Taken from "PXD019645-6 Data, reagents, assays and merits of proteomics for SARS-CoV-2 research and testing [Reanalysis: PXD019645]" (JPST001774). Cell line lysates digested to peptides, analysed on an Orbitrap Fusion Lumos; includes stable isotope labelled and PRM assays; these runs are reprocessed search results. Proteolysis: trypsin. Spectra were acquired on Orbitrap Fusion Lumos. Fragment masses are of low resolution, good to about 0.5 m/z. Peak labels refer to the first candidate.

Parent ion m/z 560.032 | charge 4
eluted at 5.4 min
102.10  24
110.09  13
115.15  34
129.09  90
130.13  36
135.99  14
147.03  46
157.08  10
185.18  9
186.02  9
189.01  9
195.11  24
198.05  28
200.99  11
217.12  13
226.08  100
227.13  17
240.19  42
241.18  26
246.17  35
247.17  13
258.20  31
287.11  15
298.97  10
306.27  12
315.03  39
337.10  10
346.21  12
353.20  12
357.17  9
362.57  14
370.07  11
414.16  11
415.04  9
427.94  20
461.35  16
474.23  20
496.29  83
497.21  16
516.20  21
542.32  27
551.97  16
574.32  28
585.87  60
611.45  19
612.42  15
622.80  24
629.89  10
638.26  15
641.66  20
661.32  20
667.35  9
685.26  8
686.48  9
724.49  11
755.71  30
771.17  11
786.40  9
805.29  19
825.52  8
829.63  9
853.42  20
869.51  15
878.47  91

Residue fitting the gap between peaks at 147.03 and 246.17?
Peak-to-peak difference 99.14; matches valine (V), residue mass 99.07.

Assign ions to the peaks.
{"147.03": "y1 +K", "246.17": "y2 +V", "474.23": "y4 +VE", "611.45": "y5 +H", "306.27": "y5++", "724.49": "y6 +I", "853.42": "y7 +E", "829.63": "y15++", "585.87": "y16+++ +P", "258.20": "b2 +EQ", "667.35": "b6", "129.09": "y1-H2O", "357.17": "y3-H2O", "337.10": "b3-H2O", "102.10": "a1", "110.09": "imm. H"}

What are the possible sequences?
#1 EQPQPSGKQESTSEIHVEVK (confidence 99%)

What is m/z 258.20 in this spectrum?
Assignment for m/z 258.20: b2, i.e. the first 2 residues (EQ), charge 1+.

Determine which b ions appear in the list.
b2 and b6.